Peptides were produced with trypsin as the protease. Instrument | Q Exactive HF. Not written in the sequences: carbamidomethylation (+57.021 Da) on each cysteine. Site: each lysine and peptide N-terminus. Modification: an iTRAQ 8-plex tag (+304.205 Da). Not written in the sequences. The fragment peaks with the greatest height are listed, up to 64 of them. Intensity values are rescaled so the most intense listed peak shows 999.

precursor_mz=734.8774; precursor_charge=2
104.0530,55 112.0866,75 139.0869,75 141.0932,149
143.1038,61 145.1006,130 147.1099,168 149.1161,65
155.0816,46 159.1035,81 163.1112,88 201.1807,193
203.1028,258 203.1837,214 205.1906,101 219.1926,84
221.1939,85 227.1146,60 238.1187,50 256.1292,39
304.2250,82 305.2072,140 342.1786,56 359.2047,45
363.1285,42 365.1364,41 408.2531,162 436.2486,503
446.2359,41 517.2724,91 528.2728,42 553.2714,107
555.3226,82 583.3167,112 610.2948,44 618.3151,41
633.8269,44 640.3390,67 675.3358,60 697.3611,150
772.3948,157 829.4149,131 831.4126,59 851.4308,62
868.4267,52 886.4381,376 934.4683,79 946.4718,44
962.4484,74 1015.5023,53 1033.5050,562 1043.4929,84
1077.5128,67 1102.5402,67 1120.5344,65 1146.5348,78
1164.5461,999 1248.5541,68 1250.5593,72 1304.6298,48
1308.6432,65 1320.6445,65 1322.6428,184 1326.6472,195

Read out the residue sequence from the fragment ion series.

The precursor has m/z 734.8774 and charge 2+, which gives a neutral mass of 1467.740 Da.

With water plus a proton (19.018) as the starting point, the y ladder from the C-terminus reads:
y2 203.1028: +184.0850 = a gap (could be P + S, in either order)
y3 359.2047: +156.1019 = R
y4 446.2359: +87.0312 = S
y5 517.2724: +71.0365 = A
y6 618.3151: +101.0427 = T
y7 675.3358: +57.0207 = G
y8 772.3948: +97.0590 = P
y9 829.4149: +57.0201 = G
y10 886.4381: +57.0232 = G
y11 1033.5050: +147.0669 = F
Whole peptide (MH+) minus the last y ion: 435.24 = M with the terminal +304.21

In the b series, reading runs from the N-terminus and begins at a proton (1.007):
b1 436.2486: +435.2413 = M with the terminal +304.21
b2 583.3167: +147.0681 = F
b3 640.3390: +57.0223 = G
b4 697.3611: +57.0221 = G
b6 851.4308: +154.0697 = a gap (could be G + P, in either order)

What the steps support is MFGGPGTASR(184.0850 Da); they leave the rest open.

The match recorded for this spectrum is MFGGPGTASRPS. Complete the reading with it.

PS weighs 184.085, for the gap of 184.0850.
The whole peptide comes to 1467.745 Da, against 1467.740 measured.

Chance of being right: 0.99
Interpreted peaks: 104.0530 [M immonium] | 112.0866 [R-NH3 immonium] | 155.0816 [internal GP] | 203.1028 [y2] | 238.1187 [internal PGT-H2O] | 256.1292 [internal PGT] | 342.1786 [y3-NH3] | 359.2047 [y3] | 408.2531 [a1] | 436.2486 [b1] | 446.2359 [y4] | 517.2724 [y5] | 555.3226 [a2] | 583.3167 [b2] | 618.3151 [y6] | 633.8269 [b10++] | 640.3390 [b3] | 675.3358 [y7] | 697.3611 [b4] | 772.3948 [y8] | 829.4149 [y9] | 851.4308 [b6] | 868.4267 [y10-H2O] | 886.4381 [y10] | 934.4683 [b7-H2O] | 1015.5023 [y11-H2O] | 1033.5050 [y11]